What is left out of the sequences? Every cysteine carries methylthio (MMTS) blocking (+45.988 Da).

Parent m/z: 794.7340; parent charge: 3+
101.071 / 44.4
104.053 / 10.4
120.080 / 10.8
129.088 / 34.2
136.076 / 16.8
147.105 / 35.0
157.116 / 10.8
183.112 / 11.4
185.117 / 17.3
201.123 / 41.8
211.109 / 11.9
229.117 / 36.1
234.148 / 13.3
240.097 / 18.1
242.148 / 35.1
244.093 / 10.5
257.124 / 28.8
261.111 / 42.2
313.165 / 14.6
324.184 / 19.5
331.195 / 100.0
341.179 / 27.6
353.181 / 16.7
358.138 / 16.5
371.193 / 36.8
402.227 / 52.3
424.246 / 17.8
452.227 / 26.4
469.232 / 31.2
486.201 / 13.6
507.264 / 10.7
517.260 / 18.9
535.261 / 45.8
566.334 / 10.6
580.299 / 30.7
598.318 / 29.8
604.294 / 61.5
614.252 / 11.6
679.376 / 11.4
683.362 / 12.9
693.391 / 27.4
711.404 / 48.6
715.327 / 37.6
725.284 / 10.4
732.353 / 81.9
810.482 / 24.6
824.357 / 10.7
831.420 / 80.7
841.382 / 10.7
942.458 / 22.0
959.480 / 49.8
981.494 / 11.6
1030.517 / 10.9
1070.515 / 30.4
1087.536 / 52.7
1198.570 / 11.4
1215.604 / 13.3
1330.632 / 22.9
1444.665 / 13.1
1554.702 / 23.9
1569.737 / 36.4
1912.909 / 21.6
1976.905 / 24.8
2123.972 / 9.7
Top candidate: EVLQQLVQNN(deam)QQQVQSDAPSK
Match confidence: likely, 65%
Also possible: EVLQQLVQN(deam)NQQQVQSDAPSK - long shot, 30%
The fragments leave the site open.
Annotation, taking the likeliest candidate:
234.148 y2+
331.195 y3+
402.227 y4+
517.260 y5+
604.294 y6+
732.353 y7+
831.420 y8+
959.480 y9+
1087.536 y10+
1215.604 y11+
1330.632 y12+
1444.665 y13+
1912.909 y17+
229.117 b2+
598.318 b5+
711.404 b6+
810.482 b7+
715.327 y7-NH3+
942.458 y9-NH3+
1070.515 y10-NH3+
535.261 y10-H2O++
1198.570 y11-NH3+
1554.702 y14-H2O+
211.109 b2-H2O+
580.299 b5-H2O+
693.391 b6-H2O+
201.123 a2+
242.148 internal LQ
244.093 internal N(deam)Q
257.124 internal QQ
358.138 internal QNN(deam)
101.071 immonium Q

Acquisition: The biological source of the sample is Acipenser baerii. Digestion enzyme: trypsin. The spectra were recorded on Orbitrap Exploris 480.